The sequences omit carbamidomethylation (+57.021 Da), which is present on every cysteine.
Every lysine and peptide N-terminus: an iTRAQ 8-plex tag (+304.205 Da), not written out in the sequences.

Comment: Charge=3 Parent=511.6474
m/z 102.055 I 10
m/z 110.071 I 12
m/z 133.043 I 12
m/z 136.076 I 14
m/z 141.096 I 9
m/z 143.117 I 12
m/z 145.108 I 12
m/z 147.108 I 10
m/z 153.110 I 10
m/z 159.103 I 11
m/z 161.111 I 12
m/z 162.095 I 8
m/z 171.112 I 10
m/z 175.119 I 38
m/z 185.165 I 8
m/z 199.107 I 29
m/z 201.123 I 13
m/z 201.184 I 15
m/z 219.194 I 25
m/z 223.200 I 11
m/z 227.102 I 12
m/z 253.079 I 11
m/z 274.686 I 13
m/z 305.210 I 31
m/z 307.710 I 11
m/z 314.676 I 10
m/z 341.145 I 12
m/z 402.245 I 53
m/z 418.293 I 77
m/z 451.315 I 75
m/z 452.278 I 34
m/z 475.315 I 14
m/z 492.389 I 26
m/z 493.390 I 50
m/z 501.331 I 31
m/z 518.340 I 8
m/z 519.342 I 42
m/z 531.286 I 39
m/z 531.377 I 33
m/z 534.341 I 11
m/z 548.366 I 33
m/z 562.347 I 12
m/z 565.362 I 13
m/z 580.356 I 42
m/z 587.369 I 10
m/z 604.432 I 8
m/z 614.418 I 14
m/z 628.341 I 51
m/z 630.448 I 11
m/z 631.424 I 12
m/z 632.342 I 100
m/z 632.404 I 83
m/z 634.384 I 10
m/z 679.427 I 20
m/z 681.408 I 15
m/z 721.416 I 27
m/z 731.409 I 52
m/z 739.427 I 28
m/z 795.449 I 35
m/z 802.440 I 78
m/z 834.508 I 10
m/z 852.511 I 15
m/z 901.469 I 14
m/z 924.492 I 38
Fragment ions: 175.119 -> y1 +R, 402.245 -> y4 +GGL, 531.286 -> y5 +E, 632.342 -> y6 +T, 731.409 -> y7 +V, 802.440 -> y8 +A, 418.293 -> b1 +L, 519.342 -> b2 +T, 501.331 -> b2-H2O, 614.418 -> b3-H2O, 604.432 -> a3, 102.055 -> imm E, 305.210 -> cleaved tag
Proposed sequence: LTLVAVTEGGLR [confident]
PTMs: only the fixed ones
Elemental formula: C61[13C]7H121N18[15N]O20
Explained intensity: 36%
Bonds covered: 8 of 11
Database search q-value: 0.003
Neutral mass: 1531.920 Da
Order taken from the database: L3-V4, G9-L11

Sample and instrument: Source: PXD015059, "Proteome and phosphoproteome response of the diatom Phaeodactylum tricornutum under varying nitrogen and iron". The analysed material came from Phaeodactylum tricornutum. Recorded for this sample: material: cells. The proteins had been digested by trypsin. For these measurements the instrument was LTQ Orbitrap Velos.